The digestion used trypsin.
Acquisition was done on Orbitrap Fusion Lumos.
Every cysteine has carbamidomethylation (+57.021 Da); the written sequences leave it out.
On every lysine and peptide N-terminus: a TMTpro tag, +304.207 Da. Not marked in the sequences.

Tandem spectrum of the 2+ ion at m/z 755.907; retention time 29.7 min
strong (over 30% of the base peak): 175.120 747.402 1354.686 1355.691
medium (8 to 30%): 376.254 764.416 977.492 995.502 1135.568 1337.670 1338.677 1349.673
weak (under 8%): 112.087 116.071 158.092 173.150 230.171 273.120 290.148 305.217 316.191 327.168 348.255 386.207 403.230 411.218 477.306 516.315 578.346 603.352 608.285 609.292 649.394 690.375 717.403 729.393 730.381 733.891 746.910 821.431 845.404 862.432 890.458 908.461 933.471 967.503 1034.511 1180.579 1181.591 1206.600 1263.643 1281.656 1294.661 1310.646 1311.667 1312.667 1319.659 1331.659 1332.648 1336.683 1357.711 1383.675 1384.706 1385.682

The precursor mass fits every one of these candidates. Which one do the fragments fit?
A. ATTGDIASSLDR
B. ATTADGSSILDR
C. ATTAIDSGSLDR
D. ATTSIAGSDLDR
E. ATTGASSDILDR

B = ATTADGSSILDR.

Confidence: 99%
Peak assignments: R-NH3 immonium 112.087, y1-NH3 158.092, y1 175.120, y2-NH3 273.120, y2 290.148, tag ion 305.217, a1 348.255, b1 376.254, y3-NH3 386.207, y3 403.230, b2 477.306, y4 516.315, b3 578.346, y5 603.352, b4 649.394, y6 690.375, y7-H2O 729.393, y7-NH3 730.381, precursor-H2O^2 746.910, y7 747.402, b5 764.416, b6 821.431, y8-NH3 845.404, y8 862.432, b7-H2O 890.458, b7 908.461, y9 933.471, a8 967.503, b8-H2O 977.492, b8 995.502, y10 1034.511, y11 1135.568, b11 1336.683